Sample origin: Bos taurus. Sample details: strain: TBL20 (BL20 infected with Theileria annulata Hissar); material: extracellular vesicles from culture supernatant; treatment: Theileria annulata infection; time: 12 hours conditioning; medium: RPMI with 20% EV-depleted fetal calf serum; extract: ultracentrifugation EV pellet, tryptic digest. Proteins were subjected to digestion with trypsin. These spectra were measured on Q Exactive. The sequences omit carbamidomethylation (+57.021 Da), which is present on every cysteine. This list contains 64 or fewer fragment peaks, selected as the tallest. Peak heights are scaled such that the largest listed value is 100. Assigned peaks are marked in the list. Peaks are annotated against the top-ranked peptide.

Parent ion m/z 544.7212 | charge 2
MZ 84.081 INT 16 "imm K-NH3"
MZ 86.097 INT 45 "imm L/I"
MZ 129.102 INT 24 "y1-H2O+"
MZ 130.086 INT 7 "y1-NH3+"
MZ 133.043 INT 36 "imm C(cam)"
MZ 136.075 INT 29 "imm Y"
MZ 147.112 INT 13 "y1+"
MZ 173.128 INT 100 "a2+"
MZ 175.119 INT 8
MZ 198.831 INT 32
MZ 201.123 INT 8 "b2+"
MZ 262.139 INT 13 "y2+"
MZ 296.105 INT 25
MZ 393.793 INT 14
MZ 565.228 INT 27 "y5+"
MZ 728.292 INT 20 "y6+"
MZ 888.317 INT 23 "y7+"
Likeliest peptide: SLCYGDMDK - very strong
Mods: only the fixed ones; Calculated monoisotopic mass: 1087.4314 Da; Error: -3.3 ppm; Bonds covered: 5 of 8; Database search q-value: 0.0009; Precursor neutral mass: 1087.428 Da; Termini: one end was not made by the enzyme; Residues the ladder does not order: S1-L2, G5-M7